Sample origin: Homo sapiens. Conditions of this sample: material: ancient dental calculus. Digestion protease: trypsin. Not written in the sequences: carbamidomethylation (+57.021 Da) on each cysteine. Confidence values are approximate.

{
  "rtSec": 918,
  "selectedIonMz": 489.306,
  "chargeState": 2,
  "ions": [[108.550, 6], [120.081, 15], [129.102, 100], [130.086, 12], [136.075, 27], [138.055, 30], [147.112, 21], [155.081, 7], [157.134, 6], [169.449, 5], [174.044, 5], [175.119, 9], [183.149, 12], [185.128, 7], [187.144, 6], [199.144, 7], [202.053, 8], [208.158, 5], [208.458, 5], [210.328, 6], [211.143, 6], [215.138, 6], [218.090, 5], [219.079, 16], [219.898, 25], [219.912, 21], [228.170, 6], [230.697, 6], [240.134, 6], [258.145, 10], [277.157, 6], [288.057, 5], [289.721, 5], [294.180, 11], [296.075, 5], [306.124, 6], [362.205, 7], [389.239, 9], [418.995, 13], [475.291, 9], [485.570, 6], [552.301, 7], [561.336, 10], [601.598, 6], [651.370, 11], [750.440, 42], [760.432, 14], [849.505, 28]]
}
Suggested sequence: KVVVYLQ(deam)K (confidence 98%)
Monoisotopic mass: 976.5957 Da
Intensity explained: 49%
Bond coverage: 6 of 7
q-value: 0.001
Taxon: Homo sapiens
Neutral mass: 976.597 Da
Peak annotations: {"y1-H2O": 129.102, "y1-NH3": 130.086, "Y immonium": 136.075, "y1": 147.112, "b2-NH3": 211.143, "b2": 228.170, "y2-H2O": 258.145, "internal VVY": 362.205, "y3": 389.239, "internal VVYL": 475.291, "y4": 552.301, "y5": 651.370, "y6": 750.440, "y7": 849.505}